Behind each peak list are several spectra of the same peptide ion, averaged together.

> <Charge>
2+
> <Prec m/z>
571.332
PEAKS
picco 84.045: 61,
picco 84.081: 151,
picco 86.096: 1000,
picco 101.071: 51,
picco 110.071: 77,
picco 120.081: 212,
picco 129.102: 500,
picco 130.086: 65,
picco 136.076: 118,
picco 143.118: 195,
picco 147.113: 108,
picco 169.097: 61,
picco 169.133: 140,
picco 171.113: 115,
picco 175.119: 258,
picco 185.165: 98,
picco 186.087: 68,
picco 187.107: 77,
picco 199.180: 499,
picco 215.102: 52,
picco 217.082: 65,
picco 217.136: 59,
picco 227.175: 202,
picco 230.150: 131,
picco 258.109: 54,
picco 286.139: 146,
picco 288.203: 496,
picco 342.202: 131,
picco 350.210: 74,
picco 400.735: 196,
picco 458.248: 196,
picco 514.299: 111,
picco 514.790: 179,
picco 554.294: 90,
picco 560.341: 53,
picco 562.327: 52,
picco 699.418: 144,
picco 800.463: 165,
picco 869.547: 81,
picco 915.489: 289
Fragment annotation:
ion	m/z
y1 +R	175.119
y2 +I	288.203
y4 +PE	514.299
y6 +KG	699.418
y6 2+	350.210
y7 +T	800.463
y7 2+	400.735
y8 +D	915.489
y8 2+	458.248
y9 2+ +L	514.790
b2 +LL	227.175
b3 +D	342.202
y5-NH3	554.294
a2	199.180
parent-H2O 2+	562.327
int. DT	217.082
int. TK	230.150
imm E-H2O	84.045
imm K-NH3	84.081
imm L/I	86.096
Sequence: LLDTKGPEIR [0.99]
Mods: none; Chemical formula: C50H88N14O16; Theoretical neutral mass: 1140.6503 Da; Intensity explained: 66%; Bonds covered: 7 of 9; Protein's organism: Escherichia coli

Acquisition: The sample under study is from Escherichia coli. Method used for fragmentation: HCD.